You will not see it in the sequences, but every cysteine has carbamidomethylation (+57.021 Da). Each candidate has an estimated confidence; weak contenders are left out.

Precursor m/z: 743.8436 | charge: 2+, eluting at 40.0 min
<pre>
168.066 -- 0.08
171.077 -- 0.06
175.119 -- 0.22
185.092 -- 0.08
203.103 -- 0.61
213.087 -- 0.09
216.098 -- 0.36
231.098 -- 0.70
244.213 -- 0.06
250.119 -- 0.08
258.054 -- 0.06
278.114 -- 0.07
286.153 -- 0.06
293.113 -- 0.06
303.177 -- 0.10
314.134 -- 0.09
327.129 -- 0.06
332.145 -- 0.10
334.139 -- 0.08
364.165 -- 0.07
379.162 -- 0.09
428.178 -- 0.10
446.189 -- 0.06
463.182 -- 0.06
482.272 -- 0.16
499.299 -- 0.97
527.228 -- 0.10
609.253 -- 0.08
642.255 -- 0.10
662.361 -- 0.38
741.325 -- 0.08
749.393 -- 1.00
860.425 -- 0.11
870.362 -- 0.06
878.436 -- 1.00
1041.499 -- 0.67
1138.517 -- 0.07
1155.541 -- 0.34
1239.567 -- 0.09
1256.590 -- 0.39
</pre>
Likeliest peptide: TETNYESYPVQR (99%)
Mods: none
Chemical formula: C64H95N17O24
Bond coverage: 9 of 11
Protein's organism: Entamoeba histolytica
Measured neutral mass: 1485.673 Da
Fragment assignments: 175.119 y1; 203.103 a2; 213.087 b2-H2O; 216.098 internal TN; 231.098 b2; 250.119 internal NY-CO; 278.114 internal NY; 286.153 y2-NH3; 293.113 internal YE; 303.177 y2; 314.134 b3-H2O; 332.145 b3; 379.162 internal TNY; 428.178 b4-H2O; 446.189 b4; 482.272 y4-NH3; 499.299 y4; 609.253 b5; 662.361 y5; 749.393 y6; 860.425 y7-H2O; 878.436 y7; 1041.499 y8; 1138.517 y9-NH3; 1155.541 y9; 1239.567 y10-NH3; 1256.590 y10

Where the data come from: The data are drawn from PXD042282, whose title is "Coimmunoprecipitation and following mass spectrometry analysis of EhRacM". Biological source: Entamoeba histolytica HM-1:IMSS. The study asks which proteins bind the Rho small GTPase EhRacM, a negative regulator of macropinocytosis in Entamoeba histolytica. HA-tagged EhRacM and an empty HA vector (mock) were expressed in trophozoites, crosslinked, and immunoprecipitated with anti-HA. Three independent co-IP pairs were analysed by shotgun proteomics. The digest was prepared with trypsin. The experiment used Orbitrap Fusion Lumos as its mass spectrometer.